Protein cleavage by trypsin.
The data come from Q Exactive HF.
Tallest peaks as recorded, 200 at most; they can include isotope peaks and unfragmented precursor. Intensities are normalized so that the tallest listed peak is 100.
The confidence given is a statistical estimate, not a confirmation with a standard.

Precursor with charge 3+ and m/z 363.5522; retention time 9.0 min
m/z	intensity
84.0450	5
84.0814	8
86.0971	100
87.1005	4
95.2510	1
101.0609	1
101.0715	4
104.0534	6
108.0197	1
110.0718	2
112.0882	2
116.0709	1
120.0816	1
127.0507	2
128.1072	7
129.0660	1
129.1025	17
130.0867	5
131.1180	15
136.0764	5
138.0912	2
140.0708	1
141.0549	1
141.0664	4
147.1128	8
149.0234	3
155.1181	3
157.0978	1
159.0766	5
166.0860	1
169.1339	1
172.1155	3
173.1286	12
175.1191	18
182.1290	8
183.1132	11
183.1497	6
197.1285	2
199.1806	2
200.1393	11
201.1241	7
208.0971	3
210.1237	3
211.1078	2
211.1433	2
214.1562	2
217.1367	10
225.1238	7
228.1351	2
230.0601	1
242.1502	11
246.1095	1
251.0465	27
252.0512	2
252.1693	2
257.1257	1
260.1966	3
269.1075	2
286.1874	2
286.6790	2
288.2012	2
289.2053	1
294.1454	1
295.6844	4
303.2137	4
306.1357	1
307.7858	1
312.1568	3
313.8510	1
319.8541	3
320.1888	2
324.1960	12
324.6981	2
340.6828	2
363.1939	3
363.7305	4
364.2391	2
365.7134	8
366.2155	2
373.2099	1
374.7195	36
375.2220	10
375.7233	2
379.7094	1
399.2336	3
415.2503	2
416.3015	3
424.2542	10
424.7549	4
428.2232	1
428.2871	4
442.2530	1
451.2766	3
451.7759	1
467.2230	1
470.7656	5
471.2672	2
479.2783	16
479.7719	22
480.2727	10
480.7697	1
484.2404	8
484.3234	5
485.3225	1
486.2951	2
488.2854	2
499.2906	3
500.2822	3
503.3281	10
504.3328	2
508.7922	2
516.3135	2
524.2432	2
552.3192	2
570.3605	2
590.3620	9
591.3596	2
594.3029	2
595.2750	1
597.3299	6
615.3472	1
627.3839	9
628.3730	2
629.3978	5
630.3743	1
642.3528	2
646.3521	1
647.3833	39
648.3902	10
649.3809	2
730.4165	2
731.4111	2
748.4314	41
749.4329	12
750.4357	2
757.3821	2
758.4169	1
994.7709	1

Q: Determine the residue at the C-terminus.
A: That is arginine (R).

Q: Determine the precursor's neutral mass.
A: The calculation (m/z − 1.00728) × 3 returns 1087.635 Da.

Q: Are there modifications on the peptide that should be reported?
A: No modifications to list.

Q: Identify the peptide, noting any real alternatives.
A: IQVTGSSIKR, very high, 99%

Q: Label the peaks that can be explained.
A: [(86.10, "immonium L/I"), (748.43, "y7"), (647.38, "y6"), (374.72, "y7(2+)"), (479.77, "y9-NH3(2+)"), (175.12, "y1"), (479.28, "y9-H2O(2+)"), (173.13, "internal VT-CO"), (749.43, "y7 M+1"), (324.20, "y6(2+)"), (183.11, "internal VT-H2O"), (242.15, "b2"), (200.14, "y3-NH3(2+)"), (424.25, "y8(2+)"), (503.33, "y4"), (375.22, "y7(2+) M+1"), (648.39, "y6 M+1"), (480.27, "y9-NH3(2+) M+1"), (590.36, "y5"), (84.08, "immonium K-NH3"), (365.71, "y7-H2O(2+)"), (201.12, "internal VT"), (225.12, "b2-NH3"), (84.05, "immonium Q-NH3"), (159.08, "internal TG"), (295.68, "y5(2+)"), (303.21, "y2"), (87.10, "immonium L/I M+1"), (101.07, "immonium Q"), (424.75, "y8(2+) M+1"), (141.07, "internal TG-H2O"), (499.29, "b5"), (416.30, "y3"), (504.33, "y4 M+1"), (324.70, "y6(2+) M+1"), (228.14, "internal QV"), (731.41, "y7-NH3"), (415.25, "y8-H2O(2+)"), (252.17, "y4(2+)"), (366.22, "y7-H2O(2+) M+1"), (375.72, "y7(2+) M+2"), (286.19, "y2-NH3"), (488.29, "y9(2+)"), (730.42, "y7-H2O"), (286.68, "y5-H2O(2+)"), (750.44, "y7 M+2"), (112.09, "immonium R-NH3"), (214.16, "a2"), (480.77, "y9-NH3(2+) M+2"), (485.32, "y4-H2O"), (246.11, "internal TGS")]

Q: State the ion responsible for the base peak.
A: At m/z 86.0971 the ion is immonium L/I, which denotes the immonium ion of leucine or isoleucine.

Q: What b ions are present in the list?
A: b2 and b5.